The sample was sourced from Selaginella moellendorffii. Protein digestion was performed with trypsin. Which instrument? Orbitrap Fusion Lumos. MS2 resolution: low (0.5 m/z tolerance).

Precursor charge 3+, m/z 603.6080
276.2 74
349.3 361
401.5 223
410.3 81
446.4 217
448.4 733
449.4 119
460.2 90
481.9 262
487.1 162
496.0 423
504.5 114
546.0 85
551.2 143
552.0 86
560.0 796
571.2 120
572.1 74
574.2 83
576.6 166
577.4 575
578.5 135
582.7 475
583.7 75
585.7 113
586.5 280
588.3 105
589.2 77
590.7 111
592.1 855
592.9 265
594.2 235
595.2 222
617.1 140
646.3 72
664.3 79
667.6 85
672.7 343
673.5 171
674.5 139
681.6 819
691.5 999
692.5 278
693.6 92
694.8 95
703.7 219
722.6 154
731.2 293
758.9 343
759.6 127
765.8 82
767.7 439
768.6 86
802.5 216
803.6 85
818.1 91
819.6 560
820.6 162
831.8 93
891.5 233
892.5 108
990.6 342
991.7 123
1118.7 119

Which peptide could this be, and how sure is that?
M(+15.99)QQDKEDVQNEVSSR
Probability correct: 0.99

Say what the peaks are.
349.3 -> y3 | 448.4 -> y4 | 577.4 -> y5 | 691.5 -> y6 | 819.6 -> y7 | 410.3 -> y7++ | 460.2 -> y8++ | 646.3 -> y11++ | 703.7 -> y12++ | 767.7 -> y13++ | 831.8 -> y14++ | 276.2 -> b2 | 891.5 -> b7 | 446.4 -> b7++ | 990.6 -> b8 | 496.0 -> b8++ | 1118.7 -> b9 | 560.0 -> b9++ | 617.1 -> b10++ | 681.6 -> b11++ | 731.2 -> b12++ | 818.1 -> b14++ | 673.5 -> y6-H2O | 802.5 -> y7-NH3 | 401.5 -> y7-H2O++ | 449.4 -> y4 iso1 | 578.5 -> y5 iso1 | 692.5 -> y6 iso1 | 803.6 -> y7-NH3 iso1 | 820.6 -> y7 iso1 | 892.5 -> b7 iso1 | 991.7 -> b8 iso1